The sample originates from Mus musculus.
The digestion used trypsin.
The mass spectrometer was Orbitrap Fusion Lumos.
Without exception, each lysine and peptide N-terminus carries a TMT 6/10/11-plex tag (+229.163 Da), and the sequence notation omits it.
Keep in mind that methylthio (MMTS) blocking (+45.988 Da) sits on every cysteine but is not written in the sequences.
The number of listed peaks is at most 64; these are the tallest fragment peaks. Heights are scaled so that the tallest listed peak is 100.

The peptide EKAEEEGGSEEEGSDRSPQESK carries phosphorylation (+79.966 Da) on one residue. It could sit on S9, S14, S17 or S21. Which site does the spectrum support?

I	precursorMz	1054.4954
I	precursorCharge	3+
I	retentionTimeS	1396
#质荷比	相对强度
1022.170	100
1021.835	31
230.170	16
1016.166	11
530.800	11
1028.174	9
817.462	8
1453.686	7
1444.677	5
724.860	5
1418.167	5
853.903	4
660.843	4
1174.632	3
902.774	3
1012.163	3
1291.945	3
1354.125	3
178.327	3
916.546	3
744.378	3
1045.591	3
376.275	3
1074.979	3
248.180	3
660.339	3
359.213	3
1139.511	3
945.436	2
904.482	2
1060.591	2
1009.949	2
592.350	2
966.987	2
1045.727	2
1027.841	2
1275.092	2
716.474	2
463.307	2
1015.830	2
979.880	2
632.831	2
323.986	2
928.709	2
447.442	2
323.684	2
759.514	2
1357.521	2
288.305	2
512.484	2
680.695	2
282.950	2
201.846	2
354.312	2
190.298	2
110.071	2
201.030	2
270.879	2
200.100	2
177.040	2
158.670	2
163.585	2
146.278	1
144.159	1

With the modification at S9, the peptide reads EKAEEEGGS(ph)EEEGSDRSPQESK. The assignment to S9 agrees with y10(2+) at 660.339, y11(2+) at 724.860 and y13(2+) at 853.903, while the assignment to S14 does not. The ions y7(2+) at 530.800, y11(2+) at 724.860 and y13(2+) at 853.903 fit S9 and not S17. A modification at S9 accounts for y7(2+) at 530.800, y11(2+) at 724.860 and y5 at 817.462, whereas one at S21 does not.

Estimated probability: 0.99
Marked peaks: 230.17 [intact tag], 359.21 [b1], 376.28 [y1], 463.31 [y2], 530.80 [y7(2+)], 592.35 [y3], 660.34 [y10(2+)], 660.84 [y10(2+) 13C], 716.47 [b2], 724.86 [y11(2+)], 759.51 [a3], 817.46 [y5], 853.90 [y13(2+)], 916.55 [b4], 945.44 [y16-H3PO4(2+)], 1009.95 [y17-H3PO4(2+)], 1021.84 [parent-H3PO4(3+)], 1022.17 [parent-H3PO4(3+) 13C], 1045.59 [b5], 1060.59 [y7], 1174.63 [b6]